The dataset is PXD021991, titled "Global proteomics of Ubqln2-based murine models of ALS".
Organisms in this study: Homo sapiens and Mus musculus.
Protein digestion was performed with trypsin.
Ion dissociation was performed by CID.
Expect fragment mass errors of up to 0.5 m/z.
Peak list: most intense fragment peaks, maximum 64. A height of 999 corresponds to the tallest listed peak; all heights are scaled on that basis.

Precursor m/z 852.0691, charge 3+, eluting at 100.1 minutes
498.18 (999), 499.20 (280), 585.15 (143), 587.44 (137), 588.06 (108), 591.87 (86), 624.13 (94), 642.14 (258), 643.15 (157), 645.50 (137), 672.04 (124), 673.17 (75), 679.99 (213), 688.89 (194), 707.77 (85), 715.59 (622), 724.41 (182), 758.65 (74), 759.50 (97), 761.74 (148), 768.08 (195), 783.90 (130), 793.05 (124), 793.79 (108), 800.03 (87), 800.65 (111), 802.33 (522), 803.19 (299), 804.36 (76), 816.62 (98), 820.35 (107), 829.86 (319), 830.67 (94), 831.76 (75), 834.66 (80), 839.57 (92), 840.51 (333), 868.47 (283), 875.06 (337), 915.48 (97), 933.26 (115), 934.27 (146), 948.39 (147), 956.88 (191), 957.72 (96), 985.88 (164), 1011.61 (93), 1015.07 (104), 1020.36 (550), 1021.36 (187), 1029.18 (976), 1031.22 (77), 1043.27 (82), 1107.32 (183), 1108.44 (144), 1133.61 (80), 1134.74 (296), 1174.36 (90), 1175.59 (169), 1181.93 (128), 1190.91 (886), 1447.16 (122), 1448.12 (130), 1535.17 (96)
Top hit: [TMT6plex]-QTNVQDQMDSASSMC[Carbamidomethyl]GSPLIR
Posterior probability: 0.99
Molecular formula: C99[13C]4H173N30[15N]O38S3
Monoisotopic mass: 2553.1824 Da
Matched intensity: 50%
Backbone bonds with an ion: 12 of 20
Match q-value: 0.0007
Source protein: Sorting nexin-16 (Snx16, Q8C080)
Position in protein: 54-74
Peak annotations:
498.18 y4
499.20 y4 iso1
585.15 y5
642.14 y6
688.89 b10(2+)
724.41 b11(2+)
758.65 b12-H2O(2+)
802.33 y7
803.19 y7 iso1
820.35 y15(2+)
915.48 b6
933.26 y8
956.88 b15(2+)
1020.36 y9
1021.36 y9 iso1
1029.18 b17(2+)
1043.27 b7
1107.32 y10
1108.44 y10 iso1
1174.36 b8
1190.91 b20(2+)